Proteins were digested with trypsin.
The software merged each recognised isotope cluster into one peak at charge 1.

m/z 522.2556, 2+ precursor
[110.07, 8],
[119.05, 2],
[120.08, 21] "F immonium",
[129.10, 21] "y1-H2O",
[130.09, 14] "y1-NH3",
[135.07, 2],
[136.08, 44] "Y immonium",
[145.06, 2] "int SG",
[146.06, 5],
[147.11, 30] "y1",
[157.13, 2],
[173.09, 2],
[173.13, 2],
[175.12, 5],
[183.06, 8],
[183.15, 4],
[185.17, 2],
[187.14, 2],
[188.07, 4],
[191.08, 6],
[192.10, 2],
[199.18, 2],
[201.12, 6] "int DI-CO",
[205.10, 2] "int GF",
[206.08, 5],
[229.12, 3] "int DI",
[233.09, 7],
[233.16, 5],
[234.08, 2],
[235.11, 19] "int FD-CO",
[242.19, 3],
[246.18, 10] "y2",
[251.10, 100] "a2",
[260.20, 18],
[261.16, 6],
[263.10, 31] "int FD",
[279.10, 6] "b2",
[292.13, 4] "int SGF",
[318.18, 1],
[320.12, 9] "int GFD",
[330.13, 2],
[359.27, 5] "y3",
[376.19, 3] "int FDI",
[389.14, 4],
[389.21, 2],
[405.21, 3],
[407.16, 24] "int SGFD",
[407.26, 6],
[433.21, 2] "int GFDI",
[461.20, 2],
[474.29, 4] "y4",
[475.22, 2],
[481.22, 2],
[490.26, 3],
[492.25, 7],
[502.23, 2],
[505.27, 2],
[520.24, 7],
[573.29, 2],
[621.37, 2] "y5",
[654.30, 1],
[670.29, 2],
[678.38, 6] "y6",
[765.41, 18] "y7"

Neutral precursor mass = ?
Taking the proton mass 1.00728 off the m/z and then multiplying by 2 gives 1042.497 Da.

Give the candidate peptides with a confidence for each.
- DYSGFDIVK: 99%